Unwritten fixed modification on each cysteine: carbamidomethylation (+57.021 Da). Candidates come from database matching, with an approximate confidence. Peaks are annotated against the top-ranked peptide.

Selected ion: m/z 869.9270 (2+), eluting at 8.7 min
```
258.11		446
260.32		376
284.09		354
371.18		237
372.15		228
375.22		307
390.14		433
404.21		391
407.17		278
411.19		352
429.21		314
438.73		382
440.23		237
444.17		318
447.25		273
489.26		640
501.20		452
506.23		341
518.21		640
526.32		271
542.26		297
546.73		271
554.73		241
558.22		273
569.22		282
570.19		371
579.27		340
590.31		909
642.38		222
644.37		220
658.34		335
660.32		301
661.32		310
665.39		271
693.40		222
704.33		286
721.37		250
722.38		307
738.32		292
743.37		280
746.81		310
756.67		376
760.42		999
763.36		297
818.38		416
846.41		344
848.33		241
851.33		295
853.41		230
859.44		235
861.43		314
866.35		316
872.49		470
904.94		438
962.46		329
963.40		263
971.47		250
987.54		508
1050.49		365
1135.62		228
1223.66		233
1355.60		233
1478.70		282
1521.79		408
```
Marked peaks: 375.22 (y3); 390.14 (b5); 489.26 (y4); 518.21 (b6); 590.31 (y5); 760.42 (y7); 848.33 (b9-H2O); 861.43 (p-NH3²⁺); 866.35 (b9); 987.54 (y9)
Peptide call: SMGGGQSFNIGLTNLDK [very high, 99%]
Backbone bonds with an ion: 8 of 16
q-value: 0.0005
Measured neutral mass: 1737.839 Da
Termini: one end was not made by the enzyme
Residues whose order the peaks leave open: S1-G5, S7-F8, G11-L12, L15-K17

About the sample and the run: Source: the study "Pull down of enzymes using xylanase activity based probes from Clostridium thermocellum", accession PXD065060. Origin (species): Acetivibrio thermocellus DSM 2360. Sample details: strain: DSM 2360; material: secretome; medium: MTC medium with cellobiose. Enzyme used for proteolysis: trypsin. Spectra from timsTOF HT.